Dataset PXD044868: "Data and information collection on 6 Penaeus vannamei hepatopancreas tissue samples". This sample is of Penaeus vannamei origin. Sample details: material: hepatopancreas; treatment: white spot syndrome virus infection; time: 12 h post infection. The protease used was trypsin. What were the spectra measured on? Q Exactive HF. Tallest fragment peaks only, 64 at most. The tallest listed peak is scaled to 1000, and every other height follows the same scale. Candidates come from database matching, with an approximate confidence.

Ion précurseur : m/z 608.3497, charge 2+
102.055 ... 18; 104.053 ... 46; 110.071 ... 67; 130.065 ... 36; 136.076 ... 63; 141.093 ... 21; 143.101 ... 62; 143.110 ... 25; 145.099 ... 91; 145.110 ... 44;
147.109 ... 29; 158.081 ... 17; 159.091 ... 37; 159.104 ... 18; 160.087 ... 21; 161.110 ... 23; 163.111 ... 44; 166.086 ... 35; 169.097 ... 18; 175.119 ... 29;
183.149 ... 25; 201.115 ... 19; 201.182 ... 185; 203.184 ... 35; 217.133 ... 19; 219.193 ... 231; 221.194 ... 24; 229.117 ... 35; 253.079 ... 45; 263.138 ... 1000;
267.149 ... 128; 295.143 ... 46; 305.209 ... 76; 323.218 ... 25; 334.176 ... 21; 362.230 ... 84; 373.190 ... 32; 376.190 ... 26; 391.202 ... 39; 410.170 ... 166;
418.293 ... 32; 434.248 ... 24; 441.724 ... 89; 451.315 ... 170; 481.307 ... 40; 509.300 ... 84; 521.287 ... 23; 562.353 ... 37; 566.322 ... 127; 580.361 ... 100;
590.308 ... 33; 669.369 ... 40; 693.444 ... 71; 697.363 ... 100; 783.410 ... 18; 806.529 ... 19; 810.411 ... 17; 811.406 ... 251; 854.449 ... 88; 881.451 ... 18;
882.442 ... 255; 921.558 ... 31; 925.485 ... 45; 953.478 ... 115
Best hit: FFDLLEK[iTRAQ8plex] 98%
Elemental formula: C52[13C]7H90N11[15N]O15
Mass error: -0.4 ppm
Matched intensity: 16%
Cleavages seen: 5 of 6
Species: Penaeus vannamei
Neutral mass: 1214.685 Da
Annotated peaks: y1 +K[iTRAQ8plex] 451.315, y2 +E 580.361, y3 +L 693.444, y4 +L 806.529, y5 +D 921.558, b2 +FF 295.143, b3 +D 410.170, y2-H2O 562.353, a2 267.149, immonium E 102.055